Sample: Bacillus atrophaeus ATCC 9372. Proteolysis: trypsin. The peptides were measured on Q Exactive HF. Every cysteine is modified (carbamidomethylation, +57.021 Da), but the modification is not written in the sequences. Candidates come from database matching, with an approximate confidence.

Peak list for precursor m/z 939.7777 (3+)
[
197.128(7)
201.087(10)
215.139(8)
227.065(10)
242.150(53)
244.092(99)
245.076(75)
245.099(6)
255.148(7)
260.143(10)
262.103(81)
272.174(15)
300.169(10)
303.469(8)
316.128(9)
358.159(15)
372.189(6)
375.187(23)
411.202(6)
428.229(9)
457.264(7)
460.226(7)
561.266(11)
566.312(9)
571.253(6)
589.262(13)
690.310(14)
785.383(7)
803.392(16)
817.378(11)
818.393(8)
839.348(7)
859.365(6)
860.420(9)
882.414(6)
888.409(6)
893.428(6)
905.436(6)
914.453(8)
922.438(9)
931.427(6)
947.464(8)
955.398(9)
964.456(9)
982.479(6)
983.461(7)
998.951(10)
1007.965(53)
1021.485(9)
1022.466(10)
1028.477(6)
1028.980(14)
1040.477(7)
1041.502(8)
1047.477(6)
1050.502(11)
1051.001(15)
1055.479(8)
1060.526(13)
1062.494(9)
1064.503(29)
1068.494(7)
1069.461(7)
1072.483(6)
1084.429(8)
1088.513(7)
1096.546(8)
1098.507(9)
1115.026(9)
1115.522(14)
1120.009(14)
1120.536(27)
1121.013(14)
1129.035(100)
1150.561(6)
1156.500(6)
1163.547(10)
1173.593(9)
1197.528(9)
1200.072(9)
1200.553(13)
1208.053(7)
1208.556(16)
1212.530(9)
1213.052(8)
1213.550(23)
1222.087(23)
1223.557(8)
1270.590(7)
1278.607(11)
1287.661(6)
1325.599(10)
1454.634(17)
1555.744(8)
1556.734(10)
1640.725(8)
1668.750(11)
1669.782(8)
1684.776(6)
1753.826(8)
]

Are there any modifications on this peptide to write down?
No modifications to list.

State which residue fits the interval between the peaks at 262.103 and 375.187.
Gap of 113.084 observed, consistent with residue mass 113.084 for leucine or isoleucine (L/I).

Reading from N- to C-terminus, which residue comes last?
Aspartate (D)

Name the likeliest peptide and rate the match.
{"AEMKETLGSLLNMHETGGDIEWLQD": "99%"}

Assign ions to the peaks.
1129.035 = b_21 2+; 244.092 = y_2-H2O; 262.103 = y_2; 245.076 = y_2-NH3; 1007.965 = b_19 2+; 242.150 = internal LQ; 1064.503 = b_20 2+; 375.187 = y_3; 1213.550 = b_22-NH3 2+; 803.392 = b_7; 272.174 = internal WL-CO; 358.159 = y_3-NH3; 690.310 = b_6; 1115.522 = y_20 2+ M+1; 1120.009 = b_21-H2O 2+; 1060.526 = b_10; 589.262 = b_5; 561.266 = y_4; 1278.607 = b_23 2+; 1556.734 = b_14 M+1; 998.951 = b_19-H2O 2+; 260.143 = internal MK; 201.087 = b_2; 300.169 = internal WL; 1115.026 = y_20 2+; 428.229 = internal WLQ; 860.420 = b_8; 316.128 = internal EW; 1555.744 = b_14; 1055.479 = y_19-H2O 2+; 215.139 = internal TL; 947.464 = b_9; 1213.052 = b_22-H2O 2+; 460.226 = b_4; 785.383 = b_7-H2O; 197.128 = internal TL-H2O; 893.428 = b_16 2+; 1287.661 = b_12; 571.253 = b_5-H2O; 1684.776 = b_15

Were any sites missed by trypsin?
After K4; 1 in total.

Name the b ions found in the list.
b2, b4, b5, b6, b7, b8, b9, b10, b12, b14, b15, b16, b19, b20, b21 and b23.

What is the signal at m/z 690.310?
m/z: 690.310 | Ion: b_6 | Description: the first 6 residues (AEMKET), charge 1+